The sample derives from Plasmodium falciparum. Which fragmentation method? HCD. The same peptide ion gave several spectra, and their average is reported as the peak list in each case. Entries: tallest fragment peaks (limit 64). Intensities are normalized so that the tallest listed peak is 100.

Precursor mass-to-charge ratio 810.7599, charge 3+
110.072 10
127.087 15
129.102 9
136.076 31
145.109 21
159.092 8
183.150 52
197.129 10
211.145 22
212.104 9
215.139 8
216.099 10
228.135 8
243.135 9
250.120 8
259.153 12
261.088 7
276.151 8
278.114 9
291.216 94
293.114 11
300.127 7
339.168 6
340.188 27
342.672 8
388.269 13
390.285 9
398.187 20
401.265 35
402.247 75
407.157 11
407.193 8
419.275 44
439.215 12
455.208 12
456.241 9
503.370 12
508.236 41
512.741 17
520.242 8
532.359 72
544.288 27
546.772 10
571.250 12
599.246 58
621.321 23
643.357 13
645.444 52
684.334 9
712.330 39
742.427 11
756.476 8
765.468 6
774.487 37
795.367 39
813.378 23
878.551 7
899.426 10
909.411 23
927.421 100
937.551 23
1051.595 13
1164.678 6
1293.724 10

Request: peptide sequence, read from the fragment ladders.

Precursor neutral mass is 2429.258 Da (m/z 810.7599, charge state 3+).

y ions in order from the C-terminus, measured from water plus a proton (19.018):
y1 291.216: +272.198 = K(+144.10)
y2 419.275: +128.059 = Q
y3 532.359: +113.084 = L/I
y4 645.444: +113.085 = L/I
y5 774.487: +129.043 = E
y6 937.551: +163.064 = Y
y7 1051.595: +114.044 = N
y8 1164.678: +113.083 = L/I
y9 1293.724: +129.046 = E
Taking the last y ion from MH+ leaves 1136.54 = a gap, left open

Take a proton (1.007) as the start and read the b series from the N-terminus:
b1 276.151: +275.144 = M with the terminal +144.10
b2 439.215: +163.064 = Y
b 599.246: +160.031 = maybe C + G; order not shown
b 712.330: +113.084 = L/I
b 813.378: +101.048 = T
b 927.421: +114.043 = N

Joining the ladders at b 927.421 and y 1293.724: 210.13 = maybe L/I + P; order not shown

Sequence with mass gaps: [+144.1021]-MY[160.031 Da]LTN[210.13 Da]ELNYELLQK[+144.1021]. Each L may be isoleucine.

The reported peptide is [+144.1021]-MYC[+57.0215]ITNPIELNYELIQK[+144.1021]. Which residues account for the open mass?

C[+57.0215] accounts for the 160.031 gap (calc. 160.031).
PI accounts for the 210.13 gap (calc. 210.137).
Its calculated mass is 2429.258 Da, and the precursor gives 2429.258.

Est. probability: 99%
Explained peaks: 927.421 -> b6 | 291.216 -> y1 | 402.247 -> y2-NH3 | 532.359 -> y3 | 599.246 -> b3 | 645.444 -> y4 | 183.150 -> internal PI-CO | 419.275 -> y2 | 712.330 -> b4 | 795.367 -> b5-H2O | 774.487 -> y5 | 401.265 -> y2-H2O | 136.076 -> Y immonium | 340.188 -> internal PIE | 909.411 -> b6-H2O | 937.551 -> y6 | 813.378 -> b5 | 211.145 -> internal PI | 145.109 -> intact tag | 1051.595 -> y7 | 571.250 -> a3 | 439.215 -> b2 | 407.157 -> internal NYE | 293.114 -> internal YE | 197.129 -> internal IT-H2O | 216.099 -> internal TN | 899.426 -> a6 | 1293.724 -> y9 | 212.104 -> internal NP | 243.135 -> internal IE | 278.114 -> internal NY | 684.334 -> a4 | 756.476 -> y5-H2O | 228.135 -> internal LN | 276.151 -> b1 | 250.120 -> internal NY-CO | 215.139 -> internal IT | 520.242 -> internal ELNY | 1164.678 -> y8